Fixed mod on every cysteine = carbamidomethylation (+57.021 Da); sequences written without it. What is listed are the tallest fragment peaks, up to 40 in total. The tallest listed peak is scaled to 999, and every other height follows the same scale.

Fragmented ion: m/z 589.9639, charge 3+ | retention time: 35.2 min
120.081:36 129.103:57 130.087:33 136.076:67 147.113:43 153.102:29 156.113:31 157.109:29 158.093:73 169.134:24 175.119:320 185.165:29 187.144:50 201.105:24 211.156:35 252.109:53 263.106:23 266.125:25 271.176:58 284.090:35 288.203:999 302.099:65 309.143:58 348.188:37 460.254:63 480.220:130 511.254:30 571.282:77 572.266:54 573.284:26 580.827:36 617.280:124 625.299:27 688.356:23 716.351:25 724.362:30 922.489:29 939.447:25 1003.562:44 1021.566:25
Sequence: HNIDHVITGGVNYNSK, 99%
Modified residues: none; Molecular formula: C76H118N24O25; Monoisotopic mass: 1766.8700 Da; Mass error: -0.1 ppm; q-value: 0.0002; Measured neutral mass: 1766.870 Da
Fragment annotation:
| m/z | ion |
|---|---|
| 480.220 | b(4) |
| 617.280 | b(5) |
| 136.076 | Y immonium |
| 309.143 | b(5)(2+) |
| 129.103 | y(1)-H2O |
| 252.109 | b(2) |
| 147.113 | y(1) |
| 348.188 | y(3) |
| 130.087 | y(1)-NH3 |
| 724.362 | y(6) |
| 511.254 | y(4) |
| 625.299 | y(5) |
| 716.351 | b(6) |
| 939.447 | y(9) |
| 688.356 | a(6) |

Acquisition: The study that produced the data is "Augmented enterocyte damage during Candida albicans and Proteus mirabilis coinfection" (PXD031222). The study covers Candida albicans and Proteus mirabilis HI4320. Sample details: strain: HI4320; medium: KBM cell culture medium; treatment: none (unconditioned medium); time: 5 h. enzyme=trypsin. Instrument used: Q Exactive HF.